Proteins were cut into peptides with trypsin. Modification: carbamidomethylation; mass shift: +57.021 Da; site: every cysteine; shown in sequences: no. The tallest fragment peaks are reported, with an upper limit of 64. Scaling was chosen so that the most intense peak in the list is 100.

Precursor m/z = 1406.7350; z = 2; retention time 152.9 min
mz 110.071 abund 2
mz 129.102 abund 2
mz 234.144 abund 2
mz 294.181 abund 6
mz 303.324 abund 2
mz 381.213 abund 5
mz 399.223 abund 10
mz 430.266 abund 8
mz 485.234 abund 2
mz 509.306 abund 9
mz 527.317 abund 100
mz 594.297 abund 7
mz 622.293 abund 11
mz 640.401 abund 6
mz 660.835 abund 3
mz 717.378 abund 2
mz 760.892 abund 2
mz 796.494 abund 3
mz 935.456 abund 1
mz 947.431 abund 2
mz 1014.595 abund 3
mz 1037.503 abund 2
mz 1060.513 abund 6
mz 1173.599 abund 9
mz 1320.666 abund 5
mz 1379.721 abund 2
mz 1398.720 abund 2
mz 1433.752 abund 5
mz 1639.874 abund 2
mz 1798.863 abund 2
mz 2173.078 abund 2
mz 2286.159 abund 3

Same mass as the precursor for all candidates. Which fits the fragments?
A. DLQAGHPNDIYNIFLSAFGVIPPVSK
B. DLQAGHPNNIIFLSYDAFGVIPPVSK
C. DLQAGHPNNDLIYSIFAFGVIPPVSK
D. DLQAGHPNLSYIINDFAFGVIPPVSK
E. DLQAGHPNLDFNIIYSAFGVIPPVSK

(B)
Matched b and y fragment ions: 13 for A, 22 for B, 14 for C, 13 for D and 13 for E.

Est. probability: 0.99
Assignments: immonium H 110.07, y1-H2O 129.10, y2 234.14, int PPV 294.18, int PPVS 381.21, y4 430.27, b5 485.23, y5-H2O 509.31, y5 527.32, a6 594.30, b6 622.29, y6 640.40, b13++ 717.38, b14++ 760.89, y8 796.49, b17++ 935.46, b9 947.43, y10 1014.60, b19++ 1037.50, b10 1060.51, b11 1173.60, b12 1320.67, y13 1379.72, b13 1433.75, y15 1639.87, b16 1798.86, b20 2173.08, b21 2286.16